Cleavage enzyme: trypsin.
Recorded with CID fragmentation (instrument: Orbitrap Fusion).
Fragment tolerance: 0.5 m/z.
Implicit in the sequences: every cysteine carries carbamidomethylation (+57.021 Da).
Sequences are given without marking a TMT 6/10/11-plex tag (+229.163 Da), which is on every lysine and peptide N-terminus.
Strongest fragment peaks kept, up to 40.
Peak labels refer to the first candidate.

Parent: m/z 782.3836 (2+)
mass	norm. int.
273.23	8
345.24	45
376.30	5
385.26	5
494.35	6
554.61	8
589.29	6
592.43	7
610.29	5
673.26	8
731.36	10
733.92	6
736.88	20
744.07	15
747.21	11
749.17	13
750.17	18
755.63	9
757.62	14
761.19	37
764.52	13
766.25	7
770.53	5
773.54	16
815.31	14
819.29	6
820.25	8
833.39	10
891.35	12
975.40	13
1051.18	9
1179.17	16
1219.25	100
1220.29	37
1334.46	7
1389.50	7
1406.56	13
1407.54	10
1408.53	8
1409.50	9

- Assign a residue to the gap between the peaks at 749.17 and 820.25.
  The spacing of 71.08 matches alanine (A), whose residue mass is 71.04.

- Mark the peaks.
  m/z 345.24: b1
m/z 385.26: y3
m/z 589.29: b3
m/z 610.29: y10^2
m/z 673.26: y5
m/z 731.36: b4-18
m/z 744.07: y6
m/z 749.17: b4
m/z 773.54: precursor-18^2
m/z 815.31: y7
m/z 820.25: b5
m/z 891.35: b6
m/z 975.40: y8
m/z 1051.18: b7
m/z 1179.17: b8
m/z 1219.25: y10
m/z 1220.29: y10 M+1
m/z 1389.50: b10

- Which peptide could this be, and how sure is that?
  DPFCAACQPLR
P(correct): 0.99